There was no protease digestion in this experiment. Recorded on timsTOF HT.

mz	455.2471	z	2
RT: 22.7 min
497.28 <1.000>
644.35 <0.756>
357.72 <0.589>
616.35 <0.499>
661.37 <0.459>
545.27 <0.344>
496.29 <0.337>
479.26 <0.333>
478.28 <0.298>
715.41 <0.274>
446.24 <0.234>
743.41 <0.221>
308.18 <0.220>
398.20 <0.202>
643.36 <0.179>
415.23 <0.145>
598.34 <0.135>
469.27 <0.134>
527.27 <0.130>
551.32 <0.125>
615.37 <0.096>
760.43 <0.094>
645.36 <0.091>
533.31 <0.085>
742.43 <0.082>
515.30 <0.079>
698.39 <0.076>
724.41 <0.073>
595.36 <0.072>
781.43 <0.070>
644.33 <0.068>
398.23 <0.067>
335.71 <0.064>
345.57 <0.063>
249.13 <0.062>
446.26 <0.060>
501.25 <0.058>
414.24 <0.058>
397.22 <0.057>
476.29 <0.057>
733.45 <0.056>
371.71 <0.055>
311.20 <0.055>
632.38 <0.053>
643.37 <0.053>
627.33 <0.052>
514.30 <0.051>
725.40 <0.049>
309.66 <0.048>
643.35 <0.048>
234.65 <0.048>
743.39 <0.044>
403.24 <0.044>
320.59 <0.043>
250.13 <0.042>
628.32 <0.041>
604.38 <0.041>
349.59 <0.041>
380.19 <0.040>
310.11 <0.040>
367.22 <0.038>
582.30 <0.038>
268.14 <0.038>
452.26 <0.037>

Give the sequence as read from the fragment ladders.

Precursor: m/z 455.2471; charge: 2+; neutral mass: 908.480 Da.

From the C-terminus, the y series, with water plus one proton (19.018) as its origin:
y2 249.13: +230.11 = a gap consistent with M + V
y? 724.41: +475.28 = unidentified residues
y? 781.43: +57.02 = G
Gap from the last y ion to MH+: 128.06 = Q

b ladder (N-terminus first), start = proton (1.007):
b? 415.23: +414.22 = unidentified residues
b? 514.30: +99.07 = V
b? 661.37: +147.07 = F
b? 760.43: +99.06 = V
Last b -> MH+ - H2O (whole peptide): 131.05 = M

From b 415.23, y 724.41 and the neutral mass: 229.15 = a gap consistent with K + T

Combined: QG<gap 229.15>VFVM. These steps give only the mass of each gap.

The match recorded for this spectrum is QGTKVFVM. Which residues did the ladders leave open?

229.15 Da is TK, whose residues add up to 229.143.
Peptide mass: 908.479 Da (calculated).

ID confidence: 0.99
Peak identities: {"249.13": "y2", "371.71": "b7-H2O^2", "397.22": "b4-H2O", "398.20": "b4-NH3", "415.23": "b4", "446.24": "precursor-H2O^2", "496.29": "b5-H2O", "497.28": "b5-NH3", "514.30": "b5", "643.36": "b6-H2O", "644.35": "b6-NH3", "661.37": "b6", "724.41": "y6", "742.43": "b7-H2O", "743.41": "b7-NH3", "760.43": "b7", "781.43": "y7"}